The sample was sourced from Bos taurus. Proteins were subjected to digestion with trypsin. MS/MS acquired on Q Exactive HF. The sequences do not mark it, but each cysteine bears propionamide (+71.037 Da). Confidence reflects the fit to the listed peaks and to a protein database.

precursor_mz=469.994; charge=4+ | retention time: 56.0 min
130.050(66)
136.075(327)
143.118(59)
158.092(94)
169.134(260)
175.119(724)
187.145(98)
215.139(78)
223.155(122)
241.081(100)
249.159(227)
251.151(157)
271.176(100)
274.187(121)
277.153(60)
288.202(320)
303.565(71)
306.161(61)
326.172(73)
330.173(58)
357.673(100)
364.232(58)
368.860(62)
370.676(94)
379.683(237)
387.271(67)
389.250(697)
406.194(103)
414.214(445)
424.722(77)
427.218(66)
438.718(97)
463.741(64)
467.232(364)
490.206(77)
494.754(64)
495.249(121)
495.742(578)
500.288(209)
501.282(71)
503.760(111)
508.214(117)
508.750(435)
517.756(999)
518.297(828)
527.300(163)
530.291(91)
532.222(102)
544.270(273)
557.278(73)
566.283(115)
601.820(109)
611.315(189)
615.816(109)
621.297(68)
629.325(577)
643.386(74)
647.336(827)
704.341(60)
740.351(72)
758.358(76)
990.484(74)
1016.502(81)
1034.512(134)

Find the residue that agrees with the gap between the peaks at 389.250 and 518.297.
Gap 129.047: glutamate (E), residue mass 129.043.

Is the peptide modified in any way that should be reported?
None to report.

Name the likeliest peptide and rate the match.
YLHLPDHGTPVEETLR
How sure: 0.99

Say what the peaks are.
136.075  Imm-Y
158.092  y1-NH3
175.119  y1
187.145  int TL-CO
215.139  int TL
223.155  int LH-CO
249.159  a2
251.151  int LH
271.176  y2-NH3
277.153  b2
288.202  y2
326.172  int LPD
364.232  int LHL
389.250  y3
414.214  b3
427.218  int TPVE
438.718  b7²⁺
467.232  b8²⁺
500.288  y4-H2O
508.214  int PDHGT
508.750  b9-H2O²⁺
517.756  b9²⁺
518.297  y4
527.300  b4
557.278  b10-H2O²⁺
566.283  b10²⁺
615.816  b11²⁺
629.325  y5-H2O
647.336  y5
1016.502  b9-H2O
1034.512  b9